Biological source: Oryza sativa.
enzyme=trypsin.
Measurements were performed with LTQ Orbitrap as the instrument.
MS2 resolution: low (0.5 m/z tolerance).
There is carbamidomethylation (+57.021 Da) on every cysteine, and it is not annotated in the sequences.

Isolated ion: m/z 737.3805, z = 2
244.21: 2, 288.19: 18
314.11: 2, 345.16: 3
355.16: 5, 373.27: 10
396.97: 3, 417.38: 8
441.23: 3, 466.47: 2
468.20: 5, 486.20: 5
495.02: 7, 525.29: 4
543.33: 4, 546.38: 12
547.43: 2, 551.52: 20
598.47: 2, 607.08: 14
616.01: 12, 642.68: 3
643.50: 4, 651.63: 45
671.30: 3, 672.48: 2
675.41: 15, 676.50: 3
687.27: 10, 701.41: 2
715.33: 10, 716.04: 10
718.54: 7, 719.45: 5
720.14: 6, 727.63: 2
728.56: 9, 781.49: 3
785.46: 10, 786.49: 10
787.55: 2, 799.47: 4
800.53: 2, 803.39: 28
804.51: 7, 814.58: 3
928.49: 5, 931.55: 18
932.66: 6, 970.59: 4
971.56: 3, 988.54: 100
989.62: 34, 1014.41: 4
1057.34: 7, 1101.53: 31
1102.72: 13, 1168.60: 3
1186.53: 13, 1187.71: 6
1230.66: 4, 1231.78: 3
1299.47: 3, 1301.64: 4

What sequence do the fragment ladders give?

The precursor has m/z 737.3805 and charge 2+, which gives a neutral mass of 1472.746 Da.

Starting from water plus a proton (19.018), the y series reads from the C-terminus:
y2 288.19: +269.17 = possibly L/I + R
y3 417.38: +129.19 = E
y4 546.38: +129.00 = E
y5 675.41: +129.03 = E
y6 803.39: +127.98 = K/Q
y7 931.55: +128.16 = K/Q
y8 988.54: +56.99 = G
y9 1101.53: +112.99 = L/I
y10 1230.66: +129.13 = E
y11 1301.64: +70.98 = A
From the last y ion to the intact peptide (MH+): 172.11 = possibly A + T, or D + G

The b series is read from the N-terminus and starts from a proton (1.007):
b 244.21: +243.20 = possibly D + K/Q, or E + N, or G + W, or R + S
b 373.27: +129.06 = E
b 543.33: +170.06 = possibly A + V, or G + L/I
b 671.30: +127.97 = K/Q
b 799.47: +128.17 = K/Q
b 928.49: +129.02 = E
b 1186.53: +258.04 = possibly E + E
Subtract the last b ion from the whole peptide (MH+, less water): 269.21 = possibly L/I + R

Putting the steps together: [172.11]AELG(K/Q)(K/Q)EEE[269.17]. This is not a full sequence. L is written for L/I.

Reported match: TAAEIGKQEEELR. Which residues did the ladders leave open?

Gap 172.11 -> TA (172.085)
Gap 269.17 -> LR (269.185)
Total: 1472.747 Da calculated, 1472.746 Da from the precursor.

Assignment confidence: confident
Peak assignments: 288.19 y2, 417.38 y3, 546.38 y4, 675.41 y5, 803.39 y6, 931.55 y7, 466.47 y7++, 988.54 y8, 1101.53 y9, 551.52 y9++, 1230.66 y10, 616.01 y10++, 1301.64 y11, 651.63 y11++, 687.27 y12++, 244.21 b3, 373.27 b4, 543.33 b6, 671.30 b7, 799.47 b8, 928.49 b9, 1186.53 b11, 785.46 y6-H2O, 970.59 y8-H2O, 607.08 y10-H2O++, 355.16 b4-H2O, 468.20 b5-H2O, 525.29 b6-H2O, 781.49 b8-H2O, 1168.60 b11-H2O, 345.16 a4, 728.56 prec-H2O++, 547.43 y4 isotope, 676.50 y5 isotope, 800.53 b8 isotope, 804.51 y6 isotope, 932.66 y7 isotope, 989.62 y8 isotope, 1102.72 y9 isotope, 1187.71 b11 isotope, 1231.78 y10 isotope